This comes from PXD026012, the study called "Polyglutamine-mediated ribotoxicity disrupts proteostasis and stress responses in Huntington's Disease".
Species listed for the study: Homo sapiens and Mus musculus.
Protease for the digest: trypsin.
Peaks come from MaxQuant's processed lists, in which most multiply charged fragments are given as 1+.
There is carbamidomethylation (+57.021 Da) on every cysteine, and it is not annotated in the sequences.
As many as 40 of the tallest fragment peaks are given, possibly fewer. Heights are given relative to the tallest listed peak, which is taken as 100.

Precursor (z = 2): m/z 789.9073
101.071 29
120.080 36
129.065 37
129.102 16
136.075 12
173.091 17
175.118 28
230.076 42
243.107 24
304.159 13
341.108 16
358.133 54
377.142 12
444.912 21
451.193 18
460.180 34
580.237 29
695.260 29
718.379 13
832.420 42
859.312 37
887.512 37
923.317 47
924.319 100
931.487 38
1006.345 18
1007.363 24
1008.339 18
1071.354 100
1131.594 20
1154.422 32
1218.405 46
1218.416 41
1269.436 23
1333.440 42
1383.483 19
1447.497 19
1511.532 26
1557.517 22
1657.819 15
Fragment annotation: 101.07 is imm. Q, 173.09 is b2, 175.12 is y1, 718.38 is y6, 832.42 is y7, 931.49 is y8, 1131.59 is y10
Top candidate: TASTSSLVNSQTLNR
Confidence: very likely
PTMs: none
Formula: C63H111N21O26
Calculated monoisotopic mass: 1577.8009 Da
Mass error: -0.5 ppm
Cleavages seen: 6 of 14
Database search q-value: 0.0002
Species: Mus musculus